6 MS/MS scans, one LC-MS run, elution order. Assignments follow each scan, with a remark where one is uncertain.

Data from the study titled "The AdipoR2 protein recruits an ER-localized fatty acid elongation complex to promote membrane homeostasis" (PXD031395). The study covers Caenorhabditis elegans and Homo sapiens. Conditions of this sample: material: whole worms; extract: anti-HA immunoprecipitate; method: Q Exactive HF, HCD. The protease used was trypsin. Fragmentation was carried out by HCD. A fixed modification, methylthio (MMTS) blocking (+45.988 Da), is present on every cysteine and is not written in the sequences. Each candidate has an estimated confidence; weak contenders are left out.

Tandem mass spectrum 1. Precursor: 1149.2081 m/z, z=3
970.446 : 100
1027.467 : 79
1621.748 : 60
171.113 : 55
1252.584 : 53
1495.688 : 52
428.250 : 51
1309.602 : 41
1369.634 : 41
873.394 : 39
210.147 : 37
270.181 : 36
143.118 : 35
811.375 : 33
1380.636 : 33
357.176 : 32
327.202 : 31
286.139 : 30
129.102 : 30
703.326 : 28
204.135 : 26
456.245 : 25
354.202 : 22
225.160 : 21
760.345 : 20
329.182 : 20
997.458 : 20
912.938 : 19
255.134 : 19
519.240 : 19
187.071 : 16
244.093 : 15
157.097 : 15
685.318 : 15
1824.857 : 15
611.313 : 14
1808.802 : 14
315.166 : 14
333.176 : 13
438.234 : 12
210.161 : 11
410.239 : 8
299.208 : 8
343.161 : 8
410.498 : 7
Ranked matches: no reliable match

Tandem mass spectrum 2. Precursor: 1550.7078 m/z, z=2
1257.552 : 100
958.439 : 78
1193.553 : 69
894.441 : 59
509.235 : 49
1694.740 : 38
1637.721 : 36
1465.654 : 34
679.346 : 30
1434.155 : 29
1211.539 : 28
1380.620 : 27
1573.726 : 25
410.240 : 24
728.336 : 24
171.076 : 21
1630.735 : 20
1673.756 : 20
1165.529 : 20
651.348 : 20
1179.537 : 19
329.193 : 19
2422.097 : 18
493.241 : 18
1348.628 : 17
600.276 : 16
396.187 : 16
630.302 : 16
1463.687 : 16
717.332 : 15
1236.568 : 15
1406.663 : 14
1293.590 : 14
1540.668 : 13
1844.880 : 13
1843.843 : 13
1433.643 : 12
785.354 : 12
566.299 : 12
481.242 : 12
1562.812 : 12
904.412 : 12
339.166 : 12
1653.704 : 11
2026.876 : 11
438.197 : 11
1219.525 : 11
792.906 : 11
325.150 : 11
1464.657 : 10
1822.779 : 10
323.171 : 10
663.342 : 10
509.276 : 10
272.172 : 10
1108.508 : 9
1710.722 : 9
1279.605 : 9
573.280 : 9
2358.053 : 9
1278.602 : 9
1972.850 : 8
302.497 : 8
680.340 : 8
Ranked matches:
#1 GLP(+15.99)GPP(+15.99)GAP(+15.99)GPQGFQGPPGEP(+15.99)GEP(+15.99)GASGPM(+15.99)GPR - unlikely
#2 GLP(+15.99)GPP(+15.99)GAP(+15.99)GPQGFQGPPGEP(+15.99)GEP(+15.99)GASGP(+15.99)MGPR - unlikely
These differ only in where the modification sits.
Peaks accounted for (best match): 272.172 is y2, 329.193 is y3, 573.280 is y5, 630.302 is y6, 717.332 is y7, 958.439 is y10, 1257.552 is y13, 1540.668 is y16, 1637.721 is y17, 1694.740 is y18, 2026.876 is y21, 1211.539 is y25 2+, 1380.620 is y29 2+, 1465.654 is y31 2+, 679.346 is b8, 1278.602 is b14, 1406.663 is b15, 1463.687 is b16, 1843.843 is b20, 566.299 is y6-CH4SO, 894.441 is y10-CH4SO, 1193.553 is y13-CH4SO, 1573.726 is y17-CH4SO, 1630.735 is y18-CH4SO, 1179.537 is y25-CH4SO 2+, 1433.643 is y31-CH4SO 2+, 323.171 is b4-H2O, 651.348 is a8, 171.076 is int(P(+15.99)G), 325.150 is int(GPP(+15.99)G), 339.166 is int(PP(+15.99)GA), 396.187 is int(P(+15.99)GPQ), 438.197 is int(P(+15.99)GPP(+15.99)G), 509.235 is int(P(+15.99)GPP(+15.99)GA), 600.276 is int(P(+15.99)GPQGF), 1279.605 is b14 isotope, 1434.155 is y31-CH4SO 2+ isotope

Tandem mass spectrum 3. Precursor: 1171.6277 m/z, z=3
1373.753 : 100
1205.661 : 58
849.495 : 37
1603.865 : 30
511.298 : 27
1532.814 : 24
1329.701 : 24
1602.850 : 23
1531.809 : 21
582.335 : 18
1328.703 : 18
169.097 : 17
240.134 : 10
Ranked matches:
#1 GPAPAAATPARPAAQPGNVNVAGTPAPTGTPAVAPAAPR at M+2 - possible
Peaks accounted for: 511.298 is y5, 582.335 is y6, 849.495 is y9, 1205.661 is y13, 1373.753 is y15, 1531.809 is y17, 1602.850 is y18, 1328.703 is b15, 169.097 is int(PA), 240.134 is int(APA), 1329.701 is b15 isotope, 1532.814 is y17 isotope, 1603.865 is y18 isotope

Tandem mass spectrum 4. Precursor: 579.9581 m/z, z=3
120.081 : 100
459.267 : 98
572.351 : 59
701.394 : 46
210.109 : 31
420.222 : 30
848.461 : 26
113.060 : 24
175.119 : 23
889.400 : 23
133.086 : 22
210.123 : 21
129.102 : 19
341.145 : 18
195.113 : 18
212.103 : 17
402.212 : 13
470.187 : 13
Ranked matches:
#1 KYQPNEEFEIGNLR at M+1 - probable
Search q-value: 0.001
Peaks accounted for: 175.119 is y1, 459.267 is y4, 572.351 is y5, 701.394 is y6, 848.461 is y7, 420.222 is b3, 889.400 is b7, 402.212 is b3-H2O, 212.103 is int(PN), 341.145 is int(PNE), 470.187 is int(PNEE), 120.081 is immonium F

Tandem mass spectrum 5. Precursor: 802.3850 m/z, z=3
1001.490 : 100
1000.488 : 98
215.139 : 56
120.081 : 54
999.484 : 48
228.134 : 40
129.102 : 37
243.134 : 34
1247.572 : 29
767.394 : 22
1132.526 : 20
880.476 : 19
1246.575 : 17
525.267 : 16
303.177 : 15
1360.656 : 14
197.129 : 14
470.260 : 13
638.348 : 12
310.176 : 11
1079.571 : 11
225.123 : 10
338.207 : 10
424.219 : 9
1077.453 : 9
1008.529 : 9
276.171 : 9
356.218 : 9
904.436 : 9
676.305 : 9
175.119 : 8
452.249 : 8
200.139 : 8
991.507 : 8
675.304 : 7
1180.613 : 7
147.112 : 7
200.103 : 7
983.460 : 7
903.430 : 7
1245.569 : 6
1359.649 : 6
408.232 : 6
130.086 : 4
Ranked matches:
#1 FKTNDEGNGNFTAQLELTNYK at M+1 - confident
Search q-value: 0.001
Peaks accounted for: 147.112 is y1, 310.176 is y2, 424.219 is y3, 525.267 is y4, 638.348 is y5, 767.394 is y6, 880.476 is y7, 1008.529 is y8, 1079.571 is y9, 1180.613 is y10, 276.171 is b2, 1077.453 is b10, 129.102 is y1-H2O, 130.086 is y1-NH3, 991.507 is y8-NH3, 338.207 is int(LEL-H2O), 356.218 is int(LEL), 120.081 is immonium F

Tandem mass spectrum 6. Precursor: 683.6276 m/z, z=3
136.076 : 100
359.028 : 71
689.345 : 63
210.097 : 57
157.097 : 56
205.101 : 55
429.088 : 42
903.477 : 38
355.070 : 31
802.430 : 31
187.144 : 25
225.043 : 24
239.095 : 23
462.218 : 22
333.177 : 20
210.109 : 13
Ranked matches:
#1 TMEGDCEVAYTIVQEGEK at M+1 - probable
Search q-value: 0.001
Peaks accounted for: 333.177 is y3, 462.218 is y4, 689.345 is y6, 802.430 is y7, 903.477 is y8, 205.101 is a2, 136.076 is immonium Y